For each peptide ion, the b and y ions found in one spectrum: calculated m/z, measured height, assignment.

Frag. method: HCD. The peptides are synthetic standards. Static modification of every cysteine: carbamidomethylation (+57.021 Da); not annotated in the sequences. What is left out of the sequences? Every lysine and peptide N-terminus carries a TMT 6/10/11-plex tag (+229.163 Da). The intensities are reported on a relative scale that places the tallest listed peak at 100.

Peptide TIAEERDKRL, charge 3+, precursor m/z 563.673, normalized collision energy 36
323.234 35 y_3²⁺
331.218 9 b_1
380.748 15 y_4²⁺
444.302 7 b_2
458.798 16 y_5²⁺
465.266 10 b_6²⁺
522.780 100 b_7²⁺
523.319 73 y_6²⁺
623.359 4 y_8²⁺
644.382 57 b_4
645.461 50 y_3
679.901 12 y_9²⁺
701.409 10 b_8²⁺
760.488 6 y_4
773.424 11 b_5
929.525 4 b_6
1044.552 13 b_7

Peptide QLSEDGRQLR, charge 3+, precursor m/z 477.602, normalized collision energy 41
175.119 46 y_1
286.685 2 y_4²⁺
288.203 12 y_2
315.196 100 y_5²⁺
358.229 57 b_1
372.709 8 y_6²⁺
416.262 19 y_3
471.313 24 b_2
480.746 4 y_8²⁺
508.272 10 b_7²⁺
537.289 5 y_9²⁺
558.345 13 b_3
572.301 5 b_8²⁺
629.384 3 y_5
687.387 8 b_4
802.414 17 b_5
859.436 2 b_6
1073.570 1 y_9

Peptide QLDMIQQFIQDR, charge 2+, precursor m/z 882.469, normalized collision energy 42
175.119 93 y_1
290.146 10 y_2
358.229 83 b_1
418.204 10 y_3
471.313 18 b_2
531.289 8 y_4
586.340 100 b_3
678.357 7 y_5
717.380 57 b_4
806.416 4 y_6
830.464 27 b_5
934.474 5 y_7
958.523 15 b_6
1047.558 4 y_8
1086.582 6 b_7
1178.599 19 y_9
1233.650 1 b_8
1293.626 5 y_10
1406.710 4 y_11

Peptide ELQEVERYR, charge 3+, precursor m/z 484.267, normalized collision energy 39
175.119 60 y_1
247.645 50 y_3²⁺
312.167 6 y_4²⁺
338.182 33 y_2
359.213 84 b_1
361.701 83 y_5²⁺
426.222 7 y_6²⁺
472.297 100 b_2
490.251 12 y_7²⁺
494.283 10 y_3
546.793 49 y_8²⁺
557.309 22 b_7²⁺
600.355 58 b_3
623.326 7 y_4
638.840 16 b_8²⁺
722.394 5 y_5
729.398 48 b_4
828.466 5 b_5
851.437 3 y_6
957.509 5 b_6
979.496 2 y_7
1092.580 1 y_8

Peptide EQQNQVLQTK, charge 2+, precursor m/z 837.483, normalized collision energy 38
359.213 71 b_1
376.276 66 y_1
477.323 72 y_2
487.271 41 b_2
605.382 66 y_3
615.330 39 b_3
718.466 73 y_4
729.373 38 b_4
817.534 32 y_5
857.431 100 b_5
945.593 18 y_6
956.500 69 b_6
1059.636 22 y_7
1069.584 39 b_7
1187.695 10 y_8
1197.642 22 b_8
1298.690 11 b_9
1315.753 9 y_9

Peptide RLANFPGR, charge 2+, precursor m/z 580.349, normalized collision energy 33
175.119 100 y_1
232.140 9 y_2
329.193 33 y_3
386.271 56 b_1
464.782 15 b_6²⁺
476.262 14 y_4
570.393 9 b_3
661.342 17 y_6
684.435 16 b_4
774.426 67 y_7
831.504 23 b_5
985.578 49 b_7